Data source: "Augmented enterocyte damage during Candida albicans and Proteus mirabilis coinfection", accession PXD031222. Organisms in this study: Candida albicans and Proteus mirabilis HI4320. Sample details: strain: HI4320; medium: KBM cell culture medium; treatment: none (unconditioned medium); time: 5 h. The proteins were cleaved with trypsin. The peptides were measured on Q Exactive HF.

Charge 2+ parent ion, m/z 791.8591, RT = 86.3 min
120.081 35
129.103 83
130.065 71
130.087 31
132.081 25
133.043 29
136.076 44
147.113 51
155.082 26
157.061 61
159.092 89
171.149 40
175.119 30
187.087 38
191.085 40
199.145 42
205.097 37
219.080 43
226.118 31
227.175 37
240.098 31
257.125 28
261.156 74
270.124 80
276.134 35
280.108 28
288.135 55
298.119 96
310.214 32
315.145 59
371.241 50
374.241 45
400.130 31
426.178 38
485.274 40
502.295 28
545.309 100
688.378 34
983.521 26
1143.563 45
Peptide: EWQQC(cam)YWQLNK [secure]
Mods: carbamidomethylation on C5
Elemental formula: C72H99N19O20S
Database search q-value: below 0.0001
Protein match: Hydrolase (PMI2776, B4EYU0)
Location: 216-226
Organism: Proteus mirabilis
Fragment matches:
| m/z | ion |
|---|---|
| 129.103 | y1-H2O |
| 130.087 | y1-NH3 |
| 133.043 | C(cam) immonium |
| 136.076 | Y immonium |
| 147.113 | y1 |
| 159.092 | W immonium |
| 261.156 | y2 |
| 288.135 | a2 |
| 298.119 | b2-H2O |
| 374.241 | y3 |
| 426.178 | b3-H2O |
| 485.274 | y4-NH3 |
| 502.295 | y4 |
| 688.378 | y5 |